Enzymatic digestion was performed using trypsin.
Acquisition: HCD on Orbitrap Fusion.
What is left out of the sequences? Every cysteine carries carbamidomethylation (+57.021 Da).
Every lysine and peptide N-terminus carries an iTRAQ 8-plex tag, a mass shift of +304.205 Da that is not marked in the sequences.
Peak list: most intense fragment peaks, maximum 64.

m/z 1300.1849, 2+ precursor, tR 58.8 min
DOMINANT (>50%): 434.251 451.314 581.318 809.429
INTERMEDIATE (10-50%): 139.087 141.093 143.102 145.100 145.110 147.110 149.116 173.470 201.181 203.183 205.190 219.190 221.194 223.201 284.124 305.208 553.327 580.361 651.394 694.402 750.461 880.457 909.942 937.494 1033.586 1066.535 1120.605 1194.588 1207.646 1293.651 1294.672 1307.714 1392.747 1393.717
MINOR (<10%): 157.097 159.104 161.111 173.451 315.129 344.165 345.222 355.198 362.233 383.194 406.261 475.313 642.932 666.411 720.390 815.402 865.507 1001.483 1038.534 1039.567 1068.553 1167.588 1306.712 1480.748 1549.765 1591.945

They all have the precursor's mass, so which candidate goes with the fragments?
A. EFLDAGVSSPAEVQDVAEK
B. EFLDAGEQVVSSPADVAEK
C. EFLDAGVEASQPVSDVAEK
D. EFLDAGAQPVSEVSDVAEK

The peptide is EFLDAGEQVVSSPADVAEK (B). Matched b and y ion counts: 11 for A, 19 for B, 11 for C and 11 for D.

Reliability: 99%
Ions assigned: y1 at 451.31, y2 at 580.36, y3 at 651.39, y4 at 750.46, y5 at 865.51, y7 at 1033.59, y8 at 1120.61, y9 at 1207.65, y10 at 1306.71, b1 at 434.25, b2 at 581.32, b3 at 694.40, b4 at 809.43, b5 at 880.46, b6 at 937.49, b7 at 1066.54, b8 at 1194.59, b9 at 1293.65, b10 at 1392.75, b12-NH3 at 1549.77, a1 at 406.26, a2 at 553.33, a3 at 666.41, a7 at 1038.53, internal PAD at 284.12, internal GEQ at 315.13, intact tag at 305.21, y10 isotope at 1307.71